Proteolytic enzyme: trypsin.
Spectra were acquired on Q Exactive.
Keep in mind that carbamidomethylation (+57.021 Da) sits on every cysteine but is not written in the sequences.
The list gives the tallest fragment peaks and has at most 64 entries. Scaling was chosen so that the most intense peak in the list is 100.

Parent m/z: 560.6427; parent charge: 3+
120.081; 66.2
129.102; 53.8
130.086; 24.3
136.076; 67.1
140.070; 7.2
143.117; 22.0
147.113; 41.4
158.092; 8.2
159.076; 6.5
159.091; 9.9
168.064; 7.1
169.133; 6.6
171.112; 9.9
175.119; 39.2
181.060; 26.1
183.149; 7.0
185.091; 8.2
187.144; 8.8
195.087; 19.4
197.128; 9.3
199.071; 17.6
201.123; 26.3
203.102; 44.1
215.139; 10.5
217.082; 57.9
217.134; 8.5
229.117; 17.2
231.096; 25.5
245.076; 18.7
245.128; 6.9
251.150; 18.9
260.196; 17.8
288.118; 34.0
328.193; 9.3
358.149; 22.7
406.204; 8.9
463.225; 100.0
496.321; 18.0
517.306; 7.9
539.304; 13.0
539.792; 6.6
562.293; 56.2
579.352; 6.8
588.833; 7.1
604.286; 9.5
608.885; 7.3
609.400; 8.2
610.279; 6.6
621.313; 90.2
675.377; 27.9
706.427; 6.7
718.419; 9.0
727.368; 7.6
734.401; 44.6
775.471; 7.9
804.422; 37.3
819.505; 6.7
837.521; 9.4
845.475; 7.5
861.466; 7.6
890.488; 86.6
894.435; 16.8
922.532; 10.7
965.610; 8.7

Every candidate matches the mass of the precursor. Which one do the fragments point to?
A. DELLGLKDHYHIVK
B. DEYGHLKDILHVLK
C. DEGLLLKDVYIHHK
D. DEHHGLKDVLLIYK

Final answer: B, DEYGHLKDILHVLK. b and y ions with a match: 4 for A, 9 for B, 3 for C and 4 for D.

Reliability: secure
Interpreted peaks: y1-H2O = 129.102, y1-NH3 = 130.086, imm(Y) = 136.076, y1 = 147.113, a2 = 217.082, b2 = 245.076, y2 = 260.196, b6²⁺ = 358.149, y4 = 496.321, y5 = 609.400, y12²⁺ = 718.419, y7-H2O = 819.505, y7 = 837.521, y8 = 965.610